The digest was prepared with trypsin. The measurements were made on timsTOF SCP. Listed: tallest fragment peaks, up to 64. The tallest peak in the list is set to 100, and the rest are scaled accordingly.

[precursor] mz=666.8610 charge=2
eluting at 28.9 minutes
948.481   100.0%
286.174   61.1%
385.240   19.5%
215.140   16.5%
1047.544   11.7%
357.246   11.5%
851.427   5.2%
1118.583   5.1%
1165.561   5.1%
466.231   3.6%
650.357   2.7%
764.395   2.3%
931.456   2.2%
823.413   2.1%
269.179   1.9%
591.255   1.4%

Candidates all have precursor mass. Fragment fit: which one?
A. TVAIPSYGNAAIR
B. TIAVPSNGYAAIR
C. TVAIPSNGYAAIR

Option: B; peptide: TIAVPSNGYAAIR. b and y ions matched: 4 for A, 9 for B and 5 for C.

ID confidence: near certain
Explained peaks: {"b2": 215.140, "b3": 286.174, "a4": 357.246, "b4": 385.240, "y9-NH3++": 466.231, "y6": 650.357, "y7": 764.395, "y8": 851.427, "y9-NH3": 931.456, "y9": 948.481, "y10": 1047.544, "y11": 1118.583}